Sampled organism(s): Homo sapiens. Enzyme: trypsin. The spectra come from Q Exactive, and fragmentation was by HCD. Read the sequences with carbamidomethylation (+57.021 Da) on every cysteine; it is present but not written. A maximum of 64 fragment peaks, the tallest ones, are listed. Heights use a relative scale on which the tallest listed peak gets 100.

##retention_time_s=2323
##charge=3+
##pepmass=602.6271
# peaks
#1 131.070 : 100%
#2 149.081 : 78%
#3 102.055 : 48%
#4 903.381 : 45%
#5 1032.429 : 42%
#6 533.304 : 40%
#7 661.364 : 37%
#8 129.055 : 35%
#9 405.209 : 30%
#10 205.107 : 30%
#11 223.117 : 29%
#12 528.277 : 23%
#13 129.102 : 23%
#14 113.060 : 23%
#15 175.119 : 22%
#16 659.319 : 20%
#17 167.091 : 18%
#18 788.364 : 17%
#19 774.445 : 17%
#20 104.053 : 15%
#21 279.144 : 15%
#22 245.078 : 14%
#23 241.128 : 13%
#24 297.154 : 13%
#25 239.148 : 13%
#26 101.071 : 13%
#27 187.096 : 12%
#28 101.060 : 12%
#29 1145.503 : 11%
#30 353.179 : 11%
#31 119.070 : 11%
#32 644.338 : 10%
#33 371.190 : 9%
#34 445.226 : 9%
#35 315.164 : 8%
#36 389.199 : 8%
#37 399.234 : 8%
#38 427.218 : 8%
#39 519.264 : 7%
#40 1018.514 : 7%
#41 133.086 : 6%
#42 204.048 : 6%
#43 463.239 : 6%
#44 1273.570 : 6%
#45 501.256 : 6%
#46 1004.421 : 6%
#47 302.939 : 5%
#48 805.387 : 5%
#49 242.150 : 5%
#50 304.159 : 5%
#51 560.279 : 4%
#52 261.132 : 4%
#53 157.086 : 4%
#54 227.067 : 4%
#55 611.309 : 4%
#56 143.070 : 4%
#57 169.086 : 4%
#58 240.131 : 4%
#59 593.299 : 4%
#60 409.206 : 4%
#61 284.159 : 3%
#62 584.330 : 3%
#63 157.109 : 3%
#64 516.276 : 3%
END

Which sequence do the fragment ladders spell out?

Neutral precursor mass: 1804.859 Da, from m/z 602.6271 at charge 3+.

Beginning at water plus a proton (19.018), read the y ions from the C-terminus:
y1 175.119: +156.101 = R
y2 304.159: +129.040 = E
y3 405.209: +101.050 = T
y4 533.304: +128.095 = K
y5 661.364: +128.060 = Q
y6 774.445: +113.081 = L/I
y8 1018.514: +244.069 = possibly D + E, or M(+15.99) + P
What remains between the final y ion and the whole peptide (MH+)? 787.35 = an unassigned stretch

b ladder, starting at 1.007 for a proton, read from the N-terminus:
b(n) 399.234: +398.227 = an unassigned stretch
b(n) 528.277: +129.043 = E
b(n) 659.319: +131.042 = M
b(n) 788.364: +129.045 = E
b(n) 903.381: +115.017 = D
b(n) 1032.429: +129.048 = E
b(n) 1145.503: +113.074 = L/I
b(n) 1273.570: +128.067 = Q

Partial sequence: [gap 398.227]EMEDELQKTER. Any L could be I.

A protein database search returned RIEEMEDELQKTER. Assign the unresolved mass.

- RIE: calculated 398.228, observed 398.227
The peptide's calculated mass is 1804.863 Da.

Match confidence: near certain, 99%
Annotation:
101.071 imm(Q)
102.055 imm(E)
104.053 imm(M)
157.109 y1-18
175.119 y1
304.159 y2
353.179 internal ELQ-18
371.190 internal ELQ
399.234 b3
405.209 y3
516.276 y4-17
528.277 b4
533.304 y4
644.338 y5-17
659.319 b5
661.364 y5
774.445 y6
788.364 b6
903.381 b7
1018.514 y8
1032.429 b8
1145.503 b9
1273.570 b10